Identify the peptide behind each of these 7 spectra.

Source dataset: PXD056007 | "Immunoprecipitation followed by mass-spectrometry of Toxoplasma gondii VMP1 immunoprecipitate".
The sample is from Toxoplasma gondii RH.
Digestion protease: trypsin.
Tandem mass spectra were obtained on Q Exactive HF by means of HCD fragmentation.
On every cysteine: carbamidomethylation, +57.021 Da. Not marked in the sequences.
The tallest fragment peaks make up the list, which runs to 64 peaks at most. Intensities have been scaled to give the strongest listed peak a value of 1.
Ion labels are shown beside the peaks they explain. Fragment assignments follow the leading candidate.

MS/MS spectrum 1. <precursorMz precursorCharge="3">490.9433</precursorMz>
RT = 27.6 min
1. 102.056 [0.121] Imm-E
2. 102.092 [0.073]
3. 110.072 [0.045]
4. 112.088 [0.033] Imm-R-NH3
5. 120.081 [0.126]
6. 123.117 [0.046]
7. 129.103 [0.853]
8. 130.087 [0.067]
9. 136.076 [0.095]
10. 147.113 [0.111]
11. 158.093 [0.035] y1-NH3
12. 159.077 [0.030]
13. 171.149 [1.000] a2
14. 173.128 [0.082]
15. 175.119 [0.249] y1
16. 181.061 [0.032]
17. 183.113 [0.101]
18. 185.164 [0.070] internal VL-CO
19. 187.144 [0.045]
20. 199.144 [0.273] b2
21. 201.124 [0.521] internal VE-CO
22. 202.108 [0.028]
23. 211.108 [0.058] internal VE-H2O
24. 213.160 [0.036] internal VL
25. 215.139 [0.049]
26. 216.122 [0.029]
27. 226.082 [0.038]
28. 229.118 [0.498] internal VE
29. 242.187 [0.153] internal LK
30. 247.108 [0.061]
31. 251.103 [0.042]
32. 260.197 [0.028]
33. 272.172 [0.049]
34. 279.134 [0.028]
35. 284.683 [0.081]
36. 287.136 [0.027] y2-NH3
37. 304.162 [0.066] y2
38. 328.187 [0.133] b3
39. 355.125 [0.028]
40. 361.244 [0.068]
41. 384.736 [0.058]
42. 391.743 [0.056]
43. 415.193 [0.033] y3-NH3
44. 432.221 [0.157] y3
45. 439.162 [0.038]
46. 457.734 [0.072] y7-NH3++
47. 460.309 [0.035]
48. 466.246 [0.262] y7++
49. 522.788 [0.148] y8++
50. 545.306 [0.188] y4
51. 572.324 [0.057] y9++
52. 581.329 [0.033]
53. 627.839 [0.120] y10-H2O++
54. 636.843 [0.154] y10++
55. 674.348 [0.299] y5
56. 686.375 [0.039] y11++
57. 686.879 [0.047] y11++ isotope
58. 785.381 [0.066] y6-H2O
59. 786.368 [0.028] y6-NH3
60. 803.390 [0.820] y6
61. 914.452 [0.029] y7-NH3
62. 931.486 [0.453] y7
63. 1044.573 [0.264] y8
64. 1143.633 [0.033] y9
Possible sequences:
#1 VVEVLKEEIQER | 99%
Error: -0.6 ppm
From protein: Alveolin domain containing intermediate filament IMC4 (BN1205_024040, A0A0F7UX90)
Location: 52-63
Species: Toxoplasma gondii

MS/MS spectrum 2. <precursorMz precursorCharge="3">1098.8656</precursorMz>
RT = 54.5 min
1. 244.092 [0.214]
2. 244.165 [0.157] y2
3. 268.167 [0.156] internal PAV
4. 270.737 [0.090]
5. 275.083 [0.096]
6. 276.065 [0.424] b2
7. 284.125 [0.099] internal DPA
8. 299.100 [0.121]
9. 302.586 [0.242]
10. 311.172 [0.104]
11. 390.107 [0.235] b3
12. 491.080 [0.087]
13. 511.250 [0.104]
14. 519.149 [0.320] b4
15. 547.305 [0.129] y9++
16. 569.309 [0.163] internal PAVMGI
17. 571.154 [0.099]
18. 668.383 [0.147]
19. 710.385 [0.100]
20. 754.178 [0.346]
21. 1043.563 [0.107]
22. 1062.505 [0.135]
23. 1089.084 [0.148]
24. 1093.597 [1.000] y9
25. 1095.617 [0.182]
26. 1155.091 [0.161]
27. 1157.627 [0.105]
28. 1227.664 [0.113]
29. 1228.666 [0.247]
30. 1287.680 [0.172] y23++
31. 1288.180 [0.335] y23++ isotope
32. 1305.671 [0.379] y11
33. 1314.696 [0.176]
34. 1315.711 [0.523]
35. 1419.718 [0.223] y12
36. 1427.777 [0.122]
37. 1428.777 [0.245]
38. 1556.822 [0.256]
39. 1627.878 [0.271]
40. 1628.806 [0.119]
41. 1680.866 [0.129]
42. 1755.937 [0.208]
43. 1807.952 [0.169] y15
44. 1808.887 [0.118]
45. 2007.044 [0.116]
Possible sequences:
#1 DCNESDPAVMGIVVQFLNPDPQERPELPK | 90%
Error: +1.6 ppm

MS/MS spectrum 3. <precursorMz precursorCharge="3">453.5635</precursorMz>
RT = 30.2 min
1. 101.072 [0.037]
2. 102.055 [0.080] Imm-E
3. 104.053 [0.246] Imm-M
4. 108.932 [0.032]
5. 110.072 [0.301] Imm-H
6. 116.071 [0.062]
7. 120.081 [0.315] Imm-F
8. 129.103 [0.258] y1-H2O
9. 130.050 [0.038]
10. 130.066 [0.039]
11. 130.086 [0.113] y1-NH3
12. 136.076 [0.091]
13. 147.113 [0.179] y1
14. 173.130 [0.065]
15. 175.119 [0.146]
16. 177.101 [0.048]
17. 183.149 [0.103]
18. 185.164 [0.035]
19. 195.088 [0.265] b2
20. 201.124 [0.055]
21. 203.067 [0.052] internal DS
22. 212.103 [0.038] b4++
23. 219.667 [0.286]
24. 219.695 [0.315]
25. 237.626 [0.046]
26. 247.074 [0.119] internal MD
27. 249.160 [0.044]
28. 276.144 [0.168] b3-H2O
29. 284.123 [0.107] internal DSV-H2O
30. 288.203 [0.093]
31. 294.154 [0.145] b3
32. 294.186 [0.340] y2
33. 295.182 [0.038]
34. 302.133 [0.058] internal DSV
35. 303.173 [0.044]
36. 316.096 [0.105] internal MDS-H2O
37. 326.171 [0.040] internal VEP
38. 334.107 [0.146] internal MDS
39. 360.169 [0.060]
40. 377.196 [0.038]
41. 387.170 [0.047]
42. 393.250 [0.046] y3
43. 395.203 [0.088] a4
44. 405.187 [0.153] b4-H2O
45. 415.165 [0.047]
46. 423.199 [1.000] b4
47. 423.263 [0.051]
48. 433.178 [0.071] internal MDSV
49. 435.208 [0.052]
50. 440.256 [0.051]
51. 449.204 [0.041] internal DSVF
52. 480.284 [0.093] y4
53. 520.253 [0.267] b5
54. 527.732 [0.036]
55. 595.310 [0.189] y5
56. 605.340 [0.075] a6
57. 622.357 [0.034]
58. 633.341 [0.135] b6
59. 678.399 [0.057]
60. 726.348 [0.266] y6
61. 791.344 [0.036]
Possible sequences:
#1 HGVEPIMDSVFK | 99%
Error: -1.0 ppm

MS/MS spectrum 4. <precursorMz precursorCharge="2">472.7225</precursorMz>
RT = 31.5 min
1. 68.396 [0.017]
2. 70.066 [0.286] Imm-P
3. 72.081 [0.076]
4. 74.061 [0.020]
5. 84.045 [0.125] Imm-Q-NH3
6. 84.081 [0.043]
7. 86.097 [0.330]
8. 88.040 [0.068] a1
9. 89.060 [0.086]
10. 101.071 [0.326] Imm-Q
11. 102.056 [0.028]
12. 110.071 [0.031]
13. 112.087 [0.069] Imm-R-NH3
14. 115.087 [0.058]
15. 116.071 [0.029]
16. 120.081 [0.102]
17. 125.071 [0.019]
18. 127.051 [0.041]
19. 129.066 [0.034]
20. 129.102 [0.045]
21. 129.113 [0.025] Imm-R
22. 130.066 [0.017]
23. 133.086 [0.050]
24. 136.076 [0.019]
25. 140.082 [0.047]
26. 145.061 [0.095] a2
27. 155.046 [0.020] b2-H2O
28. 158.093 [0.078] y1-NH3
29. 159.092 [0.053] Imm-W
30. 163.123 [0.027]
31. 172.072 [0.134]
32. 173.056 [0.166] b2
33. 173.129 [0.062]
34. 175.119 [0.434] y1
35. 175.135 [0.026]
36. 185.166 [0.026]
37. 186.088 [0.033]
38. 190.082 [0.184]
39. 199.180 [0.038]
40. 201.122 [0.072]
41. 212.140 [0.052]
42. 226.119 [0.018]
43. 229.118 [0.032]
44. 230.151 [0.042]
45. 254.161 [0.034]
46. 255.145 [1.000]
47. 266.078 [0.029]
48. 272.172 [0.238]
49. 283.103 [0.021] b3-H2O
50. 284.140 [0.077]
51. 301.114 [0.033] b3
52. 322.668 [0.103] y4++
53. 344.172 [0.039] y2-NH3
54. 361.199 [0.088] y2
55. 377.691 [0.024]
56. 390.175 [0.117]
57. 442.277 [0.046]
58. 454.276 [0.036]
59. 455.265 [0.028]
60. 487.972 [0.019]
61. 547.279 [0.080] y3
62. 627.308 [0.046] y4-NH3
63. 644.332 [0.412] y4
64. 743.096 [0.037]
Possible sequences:
#1 DGQPWWR | 98%
Error: +0.4 ppm

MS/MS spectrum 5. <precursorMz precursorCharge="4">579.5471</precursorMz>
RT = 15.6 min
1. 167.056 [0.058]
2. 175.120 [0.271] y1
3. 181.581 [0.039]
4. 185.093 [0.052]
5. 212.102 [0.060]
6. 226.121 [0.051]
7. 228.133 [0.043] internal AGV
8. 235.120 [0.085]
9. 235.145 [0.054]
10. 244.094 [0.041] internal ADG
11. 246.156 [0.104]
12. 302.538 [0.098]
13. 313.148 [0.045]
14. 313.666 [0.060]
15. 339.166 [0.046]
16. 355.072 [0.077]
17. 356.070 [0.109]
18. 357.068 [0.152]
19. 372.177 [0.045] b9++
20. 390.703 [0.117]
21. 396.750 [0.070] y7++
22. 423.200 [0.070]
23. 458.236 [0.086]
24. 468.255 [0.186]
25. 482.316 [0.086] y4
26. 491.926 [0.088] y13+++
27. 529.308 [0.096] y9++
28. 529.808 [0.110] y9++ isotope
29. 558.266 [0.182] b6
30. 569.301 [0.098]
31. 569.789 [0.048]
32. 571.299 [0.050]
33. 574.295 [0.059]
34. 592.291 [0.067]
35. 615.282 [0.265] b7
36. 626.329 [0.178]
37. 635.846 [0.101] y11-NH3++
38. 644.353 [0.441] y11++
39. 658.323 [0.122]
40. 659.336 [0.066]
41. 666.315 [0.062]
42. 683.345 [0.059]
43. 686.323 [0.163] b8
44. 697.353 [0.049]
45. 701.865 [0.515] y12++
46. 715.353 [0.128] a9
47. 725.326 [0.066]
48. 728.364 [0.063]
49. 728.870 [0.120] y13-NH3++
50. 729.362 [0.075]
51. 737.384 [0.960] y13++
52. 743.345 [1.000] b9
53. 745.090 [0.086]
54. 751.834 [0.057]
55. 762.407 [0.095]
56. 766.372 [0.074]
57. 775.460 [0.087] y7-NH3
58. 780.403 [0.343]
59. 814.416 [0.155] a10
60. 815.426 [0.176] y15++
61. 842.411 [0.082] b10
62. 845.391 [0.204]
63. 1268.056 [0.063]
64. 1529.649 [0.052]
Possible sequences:
#1 GRGTADGAGVADETHQGPRPPLR | 99%
Error: +2.9 ppm

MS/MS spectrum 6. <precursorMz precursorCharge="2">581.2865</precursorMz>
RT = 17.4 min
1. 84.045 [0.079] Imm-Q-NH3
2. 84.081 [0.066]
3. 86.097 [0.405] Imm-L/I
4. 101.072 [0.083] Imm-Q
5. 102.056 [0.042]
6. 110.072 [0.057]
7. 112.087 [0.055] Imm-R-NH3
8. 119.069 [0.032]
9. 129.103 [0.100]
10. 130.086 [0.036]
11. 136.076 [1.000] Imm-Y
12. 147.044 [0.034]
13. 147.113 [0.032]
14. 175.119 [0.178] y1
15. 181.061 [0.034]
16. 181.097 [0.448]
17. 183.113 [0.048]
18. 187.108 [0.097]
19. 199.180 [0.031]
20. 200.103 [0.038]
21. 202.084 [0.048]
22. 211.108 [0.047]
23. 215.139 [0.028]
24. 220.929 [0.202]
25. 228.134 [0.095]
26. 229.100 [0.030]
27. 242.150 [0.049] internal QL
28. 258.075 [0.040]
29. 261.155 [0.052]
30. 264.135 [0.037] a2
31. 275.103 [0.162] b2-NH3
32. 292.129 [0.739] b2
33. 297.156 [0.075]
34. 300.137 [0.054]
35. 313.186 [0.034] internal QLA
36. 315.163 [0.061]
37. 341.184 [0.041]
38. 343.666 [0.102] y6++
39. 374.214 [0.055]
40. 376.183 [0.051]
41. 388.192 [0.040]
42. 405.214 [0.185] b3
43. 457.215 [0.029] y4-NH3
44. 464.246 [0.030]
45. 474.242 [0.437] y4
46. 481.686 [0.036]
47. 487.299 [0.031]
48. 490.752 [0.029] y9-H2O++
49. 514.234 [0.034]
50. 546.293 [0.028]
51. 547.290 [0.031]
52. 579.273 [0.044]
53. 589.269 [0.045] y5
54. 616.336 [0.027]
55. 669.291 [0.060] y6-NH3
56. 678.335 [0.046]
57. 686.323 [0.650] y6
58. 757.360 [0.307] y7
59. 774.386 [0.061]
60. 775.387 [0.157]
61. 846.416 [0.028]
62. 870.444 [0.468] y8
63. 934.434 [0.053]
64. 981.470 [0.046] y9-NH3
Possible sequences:
#1 YQLAPDGQNR | 99%
Error: +0.9 ppm
From protein: Dipeptidyl peptidase 1 (BN1205_055330, B9QIL3)
Location: 163-172
Species: Toxoplasma gondii

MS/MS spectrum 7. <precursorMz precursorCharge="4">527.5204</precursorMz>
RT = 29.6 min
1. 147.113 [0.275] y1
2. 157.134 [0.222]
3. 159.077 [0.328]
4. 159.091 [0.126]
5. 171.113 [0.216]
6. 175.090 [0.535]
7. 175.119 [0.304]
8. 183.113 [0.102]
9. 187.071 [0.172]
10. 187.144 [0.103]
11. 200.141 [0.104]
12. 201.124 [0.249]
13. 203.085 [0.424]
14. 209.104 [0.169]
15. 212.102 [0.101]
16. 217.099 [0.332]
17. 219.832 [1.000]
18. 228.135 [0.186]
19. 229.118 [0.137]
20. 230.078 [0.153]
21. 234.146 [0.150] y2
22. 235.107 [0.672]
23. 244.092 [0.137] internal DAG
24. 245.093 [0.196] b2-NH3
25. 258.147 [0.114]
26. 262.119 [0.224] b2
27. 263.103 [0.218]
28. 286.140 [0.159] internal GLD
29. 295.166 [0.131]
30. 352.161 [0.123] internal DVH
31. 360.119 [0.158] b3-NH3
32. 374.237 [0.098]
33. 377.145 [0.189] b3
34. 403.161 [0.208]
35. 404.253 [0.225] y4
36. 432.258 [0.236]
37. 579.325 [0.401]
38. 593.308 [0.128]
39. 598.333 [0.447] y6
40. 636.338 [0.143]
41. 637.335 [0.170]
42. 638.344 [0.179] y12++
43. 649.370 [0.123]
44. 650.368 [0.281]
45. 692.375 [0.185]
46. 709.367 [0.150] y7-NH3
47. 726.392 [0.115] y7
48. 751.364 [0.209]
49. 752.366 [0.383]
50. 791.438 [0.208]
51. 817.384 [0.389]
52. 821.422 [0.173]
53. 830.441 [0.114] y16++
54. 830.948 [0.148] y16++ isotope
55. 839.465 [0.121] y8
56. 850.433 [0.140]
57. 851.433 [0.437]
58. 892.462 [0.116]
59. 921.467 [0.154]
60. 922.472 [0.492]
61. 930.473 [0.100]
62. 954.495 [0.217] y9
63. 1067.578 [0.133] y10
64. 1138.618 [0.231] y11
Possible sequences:
#1 FNDAGLDVHAIDLQGHGLSK | 99%
Error: +1.5 ppm
From protein: Lysophospholipase, putative (BN1205_033790, B9QG70)
Location: 144-163
Species: Toxoplasma gondii